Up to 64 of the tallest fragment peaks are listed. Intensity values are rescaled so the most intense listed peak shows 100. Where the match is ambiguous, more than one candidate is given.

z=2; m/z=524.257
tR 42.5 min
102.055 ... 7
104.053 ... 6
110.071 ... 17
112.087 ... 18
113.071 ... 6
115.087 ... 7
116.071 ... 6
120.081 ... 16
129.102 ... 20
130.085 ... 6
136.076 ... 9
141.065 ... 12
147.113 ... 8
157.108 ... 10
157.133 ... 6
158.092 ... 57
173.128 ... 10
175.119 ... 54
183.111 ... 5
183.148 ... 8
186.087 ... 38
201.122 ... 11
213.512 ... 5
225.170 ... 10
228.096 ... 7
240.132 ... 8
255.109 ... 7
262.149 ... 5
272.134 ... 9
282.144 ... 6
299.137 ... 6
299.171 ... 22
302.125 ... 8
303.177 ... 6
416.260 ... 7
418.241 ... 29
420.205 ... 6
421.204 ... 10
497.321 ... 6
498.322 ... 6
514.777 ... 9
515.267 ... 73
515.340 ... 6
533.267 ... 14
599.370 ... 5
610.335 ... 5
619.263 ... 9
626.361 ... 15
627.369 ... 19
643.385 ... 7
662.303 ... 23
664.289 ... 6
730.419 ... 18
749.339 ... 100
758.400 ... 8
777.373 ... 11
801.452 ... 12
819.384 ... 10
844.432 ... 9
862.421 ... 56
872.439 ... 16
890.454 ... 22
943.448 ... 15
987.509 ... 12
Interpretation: NALSEDSVGR
How sure: 99%
Mods: none
Formula: C41H70N14O18
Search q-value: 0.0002
Observed mass: 1046.499 Da
Fragment matches: 102.055 = immonium E, 112.087 = immonium R-NH3, 157.108 = y1-H2O, 158.092 = a2, 173.128 = internal LS-CO, 175.119 = y1, 183.111 = internal LS-H2O, 186.087 = b2, 201.122 = internal LS, 282.144 = b3-NH3, 299.171 = b3, 418.241 = y4, 533.267 = y5, 662.303 = y6, 749.339 = y7, 862.421 = y8

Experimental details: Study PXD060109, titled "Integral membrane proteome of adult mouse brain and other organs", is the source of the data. Species sampled: Mus musculus. Protease used: trypsin.